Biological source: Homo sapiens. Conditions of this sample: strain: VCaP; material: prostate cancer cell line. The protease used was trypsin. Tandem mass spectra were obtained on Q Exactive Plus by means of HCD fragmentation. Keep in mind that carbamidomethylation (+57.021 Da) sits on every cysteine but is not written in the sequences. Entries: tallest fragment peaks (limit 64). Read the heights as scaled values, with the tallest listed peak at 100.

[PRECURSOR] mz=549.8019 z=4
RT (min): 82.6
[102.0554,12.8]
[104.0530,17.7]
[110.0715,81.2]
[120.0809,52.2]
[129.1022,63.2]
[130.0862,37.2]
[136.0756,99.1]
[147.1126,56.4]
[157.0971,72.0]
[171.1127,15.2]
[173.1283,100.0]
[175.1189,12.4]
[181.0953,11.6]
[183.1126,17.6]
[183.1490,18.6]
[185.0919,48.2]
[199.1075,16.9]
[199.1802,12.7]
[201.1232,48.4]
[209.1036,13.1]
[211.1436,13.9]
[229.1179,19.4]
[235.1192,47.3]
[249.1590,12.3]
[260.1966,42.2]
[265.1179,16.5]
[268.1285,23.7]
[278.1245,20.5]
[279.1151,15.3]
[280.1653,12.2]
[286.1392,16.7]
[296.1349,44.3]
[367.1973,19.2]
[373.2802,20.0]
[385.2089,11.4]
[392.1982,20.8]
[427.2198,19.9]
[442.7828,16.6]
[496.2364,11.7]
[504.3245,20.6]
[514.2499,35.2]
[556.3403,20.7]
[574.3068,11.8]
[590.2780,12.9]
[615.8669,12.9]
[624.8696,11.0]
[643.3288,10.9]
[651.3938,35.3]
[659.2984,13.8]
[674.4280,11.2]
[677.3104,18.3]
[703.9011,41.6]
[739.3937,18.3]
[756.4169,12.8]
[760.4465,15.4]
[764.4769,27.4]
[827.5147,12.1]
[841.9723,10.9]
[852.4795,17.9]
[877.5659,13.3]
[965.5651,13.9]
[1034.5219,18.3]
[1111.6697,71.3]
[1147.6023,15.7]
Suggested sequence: SPTVEYISAHPHILFMLLK
Match confidence: 99%
Error: -1.3 ppm
Cleavages seen: 15 of 18
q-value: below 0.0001
From protein: Calcium-binding protein 39-like (CAB39L, Q9H9S4)
Species: Homo sapiens
Precursor neutral mass: 2195.178 Da
Fragment assignments:
m/z 173.1283: internal-TV-CO
m/z 136.0756: immonium Y
m/z 110.0715: immonium H
m/z 157.0971: a2
m/z 1111.6697: y9
m/z 129.1022: y1-H2O
m/z 147.1126: y1
m/z 120.0809: immonium F
m/z 201.1232: internal-TV
m/z 185.0919: b2
m/z 235.1192: internal-HP
m/z 296.1349: internal-SAH
m/z 260.1966: y2
m/z 703.9011: y12(2+)
m/z 130.0862: y1-NH3
m/z 651.3938: y5
m/z 514.2499: b5
m/z 764.4769: y6
m/z 268.1285: b3-H2O
m/z 392.1982: internal-LFM
m/z 556.3403: y9(2+)
m/z 504.3245: y4
m/z 278.1245: internal-SAH-H2O
m/z 373.2802: y3
m/z 427.2198: internal-PTVE
m/z 229.1179: internal-VE
m/z 367.1973: b4-H2O
m/z 677.3104: b6
m/z 739.3937: internal-PHILFM
m/z 104.0530: immonium M
m/z 183.1126: internal-TV-H2O
m/z 199.1075: internal-PT
m/z 286.1392: b3
m/z 760.4465: y13(2+)
m/z 279.1151: internal-FM
m/z 171.1127: internal-PT-CO
m/z 659.2984: b6-H2O
m/z 877.5659: y7
m/z 209.1036: internal-AH
m/z 590.2780: internal-PTVEY
m/z 102.0554: immonium E
m/z 496.2364: b5-H2O
m/z 181.0953: internal-PT-H2O
m/z 385.2089: b4
m/z 624.8696: y10(2+)
m/z 841.9723: y14(2+)